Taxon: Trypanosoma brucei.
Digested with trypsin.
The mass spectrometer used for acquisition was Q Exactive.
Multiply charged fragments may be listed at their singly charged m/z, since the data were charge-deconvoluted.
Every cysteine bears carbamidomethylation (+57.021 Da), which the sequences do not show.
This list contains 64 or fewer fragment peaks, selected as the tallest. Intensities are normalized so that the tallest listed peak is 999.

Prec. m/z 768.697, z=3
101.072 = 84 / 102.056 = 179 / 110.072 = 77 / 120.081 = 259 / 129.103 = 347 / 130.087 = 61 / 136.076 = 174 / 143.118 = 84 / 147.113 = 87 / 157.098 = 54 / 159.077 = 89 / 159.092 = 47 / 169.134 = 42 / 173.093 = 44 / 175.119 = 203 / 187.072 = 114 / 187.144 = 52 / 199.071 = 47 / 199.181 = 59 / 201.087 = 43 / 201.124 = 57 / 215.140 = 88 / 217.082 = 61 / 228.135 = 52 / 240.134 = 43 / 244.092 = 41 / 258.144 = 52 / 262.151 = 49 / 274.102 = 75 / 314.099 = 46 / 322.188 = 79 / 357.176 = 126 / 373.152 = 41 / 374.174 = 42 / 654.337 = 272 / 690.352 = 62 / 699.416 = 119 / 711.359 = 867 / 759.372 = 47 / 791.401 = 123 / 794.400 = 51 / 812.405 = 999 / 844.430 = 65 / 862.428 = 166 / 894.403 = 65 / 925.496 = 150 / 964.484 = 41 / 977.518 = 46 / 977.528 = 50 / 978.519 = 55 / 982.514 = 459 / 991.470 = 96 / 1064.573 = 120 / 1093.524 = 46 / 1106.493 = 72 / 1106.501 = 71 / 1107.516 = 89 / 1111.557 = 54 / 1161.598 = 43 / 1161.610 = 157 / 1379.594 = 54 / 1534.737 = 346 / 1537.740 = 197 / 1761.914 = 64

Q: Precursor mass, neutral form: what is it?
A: 2303.069 Da, where the mass equals 3 times (m/z − 1.00728).

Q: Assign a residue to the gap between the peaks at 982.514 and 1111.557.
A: The gap is 129.043, which matches glutamate (E), residue mass 129.043.

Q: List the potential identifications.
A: VGEKFETAEDSEGLTGGFQFR, high, 99%

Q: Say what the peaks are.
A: 101.072 -> immonium Q | 102.056 -> immonium E | 120.081 -> immonium F | 129.103 -> a2 | 157.098 -> b2 | 159.077 -> int TG | 173.093 -> int TA | 175.119 -> y1 | 187.072 -> int GE | 187.144 -> int LT-CO | 199.071 -> int SE-H2O | 201.087 -> int AE | 215.140 -> int LT | 217.082 -> int SE | 258.144 -> a3 | 274.102 -> int SEG | 322.188 -> y2 | 654.337 -> y5 | 690.352 -> b6 | 711.359 -> y6 | 791.401 -> b7 | 794.400 -> y7-H2O | 812.405 -> y7 | 844.430 -> b8-H2O | 862.428 -> b8 | 925.496 -> y8 | 982.514 -> y9 | 991.470 -> b9 | 1106.501 -> b10 | 1111.557 -> y10 | 1379.594 -> b13

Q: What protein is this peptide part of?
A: Uncharacterized protein (Tb10.61.1260, Q387Y6), residues 210 to 230; it is shared, with other genes numbering 1.